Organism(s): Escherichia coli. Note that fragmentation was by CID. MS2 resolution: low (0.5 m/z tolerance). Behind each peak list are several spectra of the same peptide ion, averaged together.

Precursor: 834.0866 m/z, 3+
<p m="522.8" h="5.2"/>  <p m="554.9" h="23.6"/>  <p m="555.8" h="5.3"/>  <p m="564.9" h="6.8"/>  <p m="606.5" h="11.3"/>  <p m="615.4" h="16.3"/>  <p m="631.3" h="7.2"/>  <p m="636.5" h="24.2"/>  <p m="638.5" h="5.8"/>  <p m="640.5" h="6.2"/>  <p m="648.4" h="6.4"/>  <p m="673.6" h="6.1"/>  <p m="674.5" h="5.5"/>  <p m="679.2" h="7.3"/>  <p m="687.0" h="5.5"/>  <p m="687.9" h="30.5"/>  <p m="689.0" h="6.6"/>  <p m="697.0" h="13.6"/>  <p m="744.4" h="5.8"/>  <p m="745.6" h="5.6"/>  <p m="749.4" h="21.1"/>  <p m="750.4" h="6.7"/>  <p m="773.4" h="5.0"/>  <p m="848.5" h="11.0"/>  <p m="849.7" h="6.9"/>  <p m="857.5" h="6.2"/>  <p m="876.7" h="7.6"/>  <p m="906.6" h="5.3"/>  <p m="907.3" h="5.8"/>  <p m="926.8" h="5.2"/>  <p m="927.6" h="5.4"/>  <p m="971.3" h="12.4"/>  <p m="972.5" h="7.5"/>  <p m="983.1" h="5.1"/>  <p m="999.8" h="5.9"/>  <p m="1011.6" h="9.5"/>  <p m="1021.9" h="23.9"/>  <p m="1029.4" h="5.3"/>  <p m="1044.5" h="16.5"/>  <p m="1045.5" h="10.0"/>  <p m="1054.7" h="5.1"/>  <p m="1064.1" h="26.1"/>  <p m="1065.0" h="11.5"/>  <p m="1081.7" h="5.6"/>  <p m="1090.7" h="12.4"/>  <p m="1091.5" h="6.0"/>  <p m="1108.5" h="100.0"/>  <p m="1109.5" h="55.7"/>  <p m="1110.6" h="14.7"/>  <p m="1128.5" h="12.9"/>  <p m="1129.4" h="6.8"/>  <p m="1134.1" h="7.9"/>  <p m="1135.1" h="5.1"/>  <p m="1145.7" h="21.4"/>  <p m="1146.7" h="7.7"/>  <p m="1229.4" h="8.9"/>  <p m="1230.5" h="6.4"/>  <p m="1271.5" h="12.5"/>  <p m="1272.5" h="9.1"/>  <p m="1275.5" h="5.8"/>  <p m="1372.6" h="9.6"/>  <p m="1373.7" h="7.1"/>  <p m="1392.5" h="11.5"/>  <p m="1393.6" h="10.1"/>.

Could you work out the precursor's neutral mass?
Taking the proton mass 1.00728 off the m/z and then multiplying by 3 gives 2499.238 Da.

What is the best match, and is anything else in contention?
TDREIELDGVTYPYVTIDVSSK, very strong

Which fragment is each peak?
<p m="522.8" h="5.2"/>[?]  <p m="554.9" h="23.6"/>[y10++]  <p m="555.8" h="5.3"/>[?]  <p m="564.9" h="6.8"/>[b10++]  <p m="606.5" h="11.3"/>[b11-H2O++]  <p m="615.4" h="16.3"/>[b11++ or b5+]  <p m="631.3" h="7.2"/>[y6-NH3+]  <p m="636.5" h="24.2"/>[y11++]  <p m="638.5" h="5.8"/>[?]  <p m="640.5" h="6.2"/>[?]  <p m="648.4" h="6.4"/>[y6+]  <p m="673.6" h="6.1"/>[?]  <p m="674.5" h="5.5"/>[?]  <p m="679.2" h="7.3"/>[?]  <p m="687.0" h="5.5"/>[y12++]  <p m="687.9" h="30.5"/>[b12-H2O++]  <p m="689.0" h="6.6"/>[?]  <p m="697.0" h="13.6"/>[b12++]  <p m="744.4" h="5.8"/>[b6+]  <p m="745.6" h="5.6"/>[?]  <p m="749.4" h="21.1"/>[y7+]  <p m="750.4" h="6.7"/>[y7+ iso1]  <p m="773.4" h="5.0"/>[?]  <p m="848.5" h="11.0"/>[y8+]  <p m="849.7" h="6.9"/>[?]  <p m="857.5" h="6.2"/>[b7+]  <p m="876.7" h="7.6"/>[?]  <p m="906.6" h="5.3"/>[?]  <p m="907.3" h="5.8"/>[?]  <p m="926.8" h="5.2"/>[?]  <p m="927.6" h="5.4"/>[?]  <p m="971.3" h="12.4"/>[?]  <p m="972.5" h="7.5"/>[?]  <p m="983.1" h="5.1"/>[?]  <p m="999.8" h="5.9"/>[?]  <p m="1011.6" h="9.5"/>[y9+]  <p m="1021.9" h="23.9"/>[?]  <p m="1029.4" h="5.3"/>[b9+]  <p m="1044.5" h="16.5"/>[?]  <p m="1045.5" h="10.0"/>[?]  <p m="1054.7" h="5.1"/>[?]  <p m="1064.1" h="26.1"/>[?]  <p m="1065.0" h="11.5"/>[?]  <p m="1081.7" h="5.6"/>[?]  <p m="1090.7" h="12.4"/>[b19++]  <p m="1091.5" h="6.0"/>[?]  <p m="1108.5" h="100.0"/>[y10+]  <p m="1109.5" h="55.7"/>[y10+ iso1]  <p m="1110.6" h="14.7"/>[?]  <p m="1128.5" h="12.9"/>[b10+]  <p m="1129.4" h="6.8"/>[b10+ iso1]  <p m="1134.1" h="7.9"/>[?]  <p m="1135.1" h="5.1"/>[?]  <p m="1145.7" h="21.4"/>[?]  <p m="1146.7" h="7.7"/>[?]  <p m="1229.4" h="8.9"/>[b11+]  <p m="1230.5" h="6.4"/>[b11+ iso1]  <p m="1271.5" h="12.5"/>[y11+]  <p m="1272.5" h="9.1"/>[y11+ iso1]  <p m="1275.5" h="5.8"/>[?]  <p m="1372.6" h="9.6"/>[y12+]  <p m="1373.7" h="7.1"/>[y12+ iso1]  <p m="1392.5" h="11.5"/>[b12+]  <p m="1393.6" h="10.1"/>[b12+ iso1].

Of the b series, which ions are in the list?
b6, b7, b9, b10, b11, b12 and b19.